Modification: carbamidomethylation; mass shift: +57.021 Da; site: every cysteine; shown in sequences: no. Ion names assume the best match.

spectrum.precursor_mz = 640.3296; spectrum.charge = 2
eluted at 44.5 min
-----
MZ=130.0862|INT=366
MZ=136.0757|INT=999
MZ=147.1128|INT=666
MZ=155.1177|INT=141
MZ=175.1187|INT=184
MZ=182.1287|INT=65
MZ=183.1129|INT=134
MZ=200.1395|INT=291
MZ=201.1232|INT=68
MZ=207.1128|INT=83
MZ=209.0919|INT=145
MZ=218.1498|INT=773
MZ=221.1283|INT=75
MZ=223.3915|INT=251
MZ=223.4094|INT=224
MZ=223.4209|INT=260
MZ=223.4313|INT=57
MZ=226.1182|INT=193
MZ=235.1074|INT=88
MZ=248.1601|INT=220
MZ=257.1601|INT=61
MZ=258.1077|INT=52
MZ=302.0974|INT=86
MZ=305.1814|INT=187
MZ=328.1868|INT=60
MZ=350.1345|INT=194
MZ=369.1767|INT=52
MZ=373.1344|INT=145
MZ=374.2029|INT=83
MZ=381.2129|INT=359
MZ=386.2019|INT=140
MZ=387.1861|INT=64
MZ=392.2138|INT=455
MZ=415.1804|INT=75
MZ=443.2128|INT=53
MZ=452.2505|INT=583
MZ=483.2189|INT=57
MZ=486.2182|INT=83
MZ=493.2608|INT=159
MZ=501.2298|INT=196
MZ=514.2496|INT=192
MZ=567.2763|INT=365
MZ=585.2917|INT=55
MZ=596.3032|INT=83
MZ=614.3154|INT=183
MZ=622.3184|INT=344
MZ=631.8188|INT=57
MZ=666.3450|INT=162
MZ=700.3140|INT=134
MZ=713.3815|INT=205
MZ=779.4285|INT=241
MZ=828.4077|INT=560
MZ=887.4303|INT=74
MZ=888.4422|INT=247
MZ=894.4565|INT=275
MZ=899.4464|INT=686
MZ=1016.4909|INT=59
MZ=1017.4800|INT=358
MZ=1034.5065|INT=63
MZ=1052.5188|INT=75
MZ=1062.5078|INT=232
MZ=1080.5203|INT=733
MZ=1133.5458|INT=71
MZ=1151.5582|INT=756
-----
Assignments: 147.1128 y_1 +K, 218.1498 y_2 +A, 381.2129 y_3 +Y, 452.2505 y_4 +A, 567.2763 y_5 +D, 666.3450 y_6 +V, 779.4285 y_7 +L, 894.4565 y_8 +D, 1080.5203 y_10 +GE, 1151.5582 y_11 +A, 200.1395 b_2 +KA, 257.1601 b_3 +G, 386.2019 b_4 +E, 501.2298 b_5 +D, 614.3154 b_6 +L, 713.3815 b_7 +V, 828.4077 b_8 +D, 899.4464 b_9 +A, 1062.5078 b_10 +Y, 1133.5458 b_11 +A, 130.0862 y_1-NH3, 201.1232 y_2-NH3, 182.1287 b_2-H2O, 183.1129 b_2-NH3, 369.1767 b_4-NH3, 483.2189 b_5-H2O, 596.3032 b_6-H2O, 631.8188 precursor-NH3^2+, 207.1128 int(AY-CO), 235.1074 int(AY), 258.1077 int(AGE), 302.0974 int(GED), 328.1868 int(DLV), 350.1345 int(DAY), 373.1344 int(AGED), 415.1804 int(GEDL), 443.2128 int(DLVD), 136.0757 immonium Y
Top hit: KAGEDLVDAYAK (near certain)
Mods: none; Molecular formula: C56H90N14O20; Calculated mass: 1278.6456 Da; Precursor mass error: -0.7 ppm; Intensity explained: 70%; Cleavages seen: 11 of 11; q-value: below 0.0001; Observed mass: 1278.645 Da

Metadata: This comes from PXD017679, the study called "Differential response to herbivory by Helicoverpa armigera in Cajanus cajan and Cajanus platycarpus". This sample is of Cajanus cajan origin. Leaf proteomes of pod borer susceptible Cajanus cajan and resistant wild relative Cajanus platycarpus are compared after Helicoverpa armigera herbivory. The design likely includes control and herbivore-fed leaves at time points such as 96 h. Recorded for this sample: material: leaf. Proteins were subjected to digestion with trypsin. Spectra were acquired on Q Exactive HF.